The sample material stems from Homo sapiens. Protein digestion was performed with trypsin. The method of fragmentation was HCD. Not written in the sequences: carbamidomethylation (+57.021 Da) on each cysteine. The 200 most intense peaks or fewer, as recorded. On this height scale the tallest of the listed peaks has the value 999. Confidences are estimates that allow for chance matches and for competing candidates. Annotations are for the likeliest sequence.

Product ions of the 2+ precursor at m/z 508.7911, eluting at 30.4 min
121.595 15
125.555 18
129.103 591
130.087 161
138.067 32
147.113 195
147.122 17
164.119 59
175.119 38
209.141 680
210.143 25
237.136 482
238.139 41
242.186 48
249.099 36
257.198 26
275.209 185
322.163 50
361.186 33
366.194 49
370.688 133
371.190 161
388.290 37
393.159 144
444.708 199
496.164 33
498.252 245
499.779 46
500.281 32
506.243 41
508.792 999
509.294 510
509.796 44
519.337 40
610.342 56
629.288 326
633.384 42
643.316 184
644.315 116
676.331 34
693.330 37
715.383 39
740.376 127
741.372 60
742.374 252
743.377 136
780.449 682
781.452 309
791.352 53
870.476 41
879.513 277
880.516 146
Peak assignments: precursor^2 = 508.792, y6 = 780.449, a2 = 209.141, y1-18 = 129.103, precursor^2 iso1 = 509.294, b2 = 237.136, b5 = 629.288, y6 iso1 = 781.452, y7 = 879.513, b6 = 742.374, b4 = 498.252, y1 = 147.113, y2 = 275.209, y1-17 = 130.087, y7 iso1 = 880.516, int. FNM = 393.159, b6 iso1 = 743.377, b3-18 = 366.194, int. LK = 242.186, precursor-18^2 = 499.779, precursor^2 iso2 = 509.796, y5 = 633.384, int. FNML = 506.243, b2 iso1 = 238.139, b7 = 870.476, y4 = 519.337, y3 = 388.290, int. VFN = 361.186, precursor-18^2 iso1 = 500.281, y2-18 = 257.198, a2 iso1 = 210.143
Call: HVFNMLKK
Probability correct: 99%
Other possibilities: none found
Calculated mass: 1015.5637 Da | Matched intensity: 82% | Taxon: Homo sapiens | Neutral mass: 1015.568 Da | Residues whose order the peaks leave open: none